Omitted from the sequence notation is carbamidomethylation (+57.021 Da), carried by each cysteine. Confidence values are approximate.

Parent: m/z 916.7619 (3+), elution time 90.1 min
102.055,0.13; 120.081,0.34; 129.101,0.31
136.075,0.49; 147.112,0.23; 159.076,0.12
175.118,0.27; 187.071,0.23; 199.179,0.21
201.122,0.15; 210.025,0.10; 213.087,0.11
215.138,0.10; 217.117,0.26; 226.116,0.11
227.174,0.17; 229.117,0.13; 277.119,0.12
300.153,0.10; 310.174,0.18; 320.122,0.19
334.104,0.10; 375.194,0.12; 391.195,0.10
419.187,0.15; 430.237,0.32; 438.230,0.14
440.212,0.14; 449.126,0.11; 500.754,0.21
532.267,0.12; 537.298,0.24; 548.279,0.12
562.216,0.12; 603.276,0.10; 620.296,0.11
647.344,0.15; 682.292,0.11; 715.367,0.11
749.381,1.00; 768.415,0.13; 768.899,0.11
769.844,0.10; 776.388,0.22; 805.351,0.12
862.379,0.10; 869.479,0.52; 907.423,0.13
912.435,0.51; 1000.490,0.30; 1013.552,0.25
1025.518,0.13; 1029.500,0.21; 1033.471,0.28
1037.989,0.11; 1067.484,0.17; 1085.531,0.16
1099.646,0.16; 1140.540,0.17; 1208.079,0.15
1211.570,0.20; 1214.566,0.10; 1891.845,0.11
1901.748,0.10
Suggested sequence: GEM(ox)DLEPLAHEVEAADLYPDVQYK
Probability: 99%
Theoretical neutral mass: 2747.2636 Da; Intensity explained: 48%; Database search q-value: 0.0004; Species: Marchantia polymorpha; Precursor neutral mass: 2747.264 Da; Order not shown by the fragments: G1-E2, P7-A14, P19-D20
Peak labels: y1 +K (147.112), y2 +Y (310.174), y3 +Q (438.230), y4 +V (537.298), y6 +PD (749.381), y6^2 (375.194), y7 +Y (912.435), y8 +L (1025.518), y9 +D (1140.540), y10 +A (1211.570), y18^2 (1029.500), y21^2 +DLE (1208.079), b2 +GE (187.071), b3 +M(ox) (334.104), b4 +D (449.126), b5 +L (562.216), b16^2 (862.379), y1-18 (129.101), y19-17^2 (1085.531), a2 (159.076), int VEA (300.153), int VQY (391.195), int PDVQ (440.212), int PLAHE (548.279), int PDVQY (603.276), int PLAHEV (647.344), imm. E (102.055), imm. Y (136.075)

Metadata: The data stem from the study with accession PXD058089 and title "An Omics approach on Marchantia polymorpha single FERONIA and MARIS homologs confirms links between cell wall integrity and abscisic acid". This sample is of Marchantia polymorpha origin. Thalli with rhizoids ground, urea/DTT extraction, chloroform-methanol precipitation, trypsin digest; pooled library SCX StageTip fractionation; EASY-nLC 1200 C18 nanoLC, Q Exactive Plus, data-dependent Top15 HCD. Recorded for this sample: run type: fraction series; material: thallus with rhizoids; pooled conditions: Tak-1, Tak-2, Mpfer-1, Mpmri-1; extract: strong cation exchange fractionation; fraction: SCX fraction 6. The digestion used trypsin. The fragmentation method was HCD, and the measurements were made on Q Exactive Plus.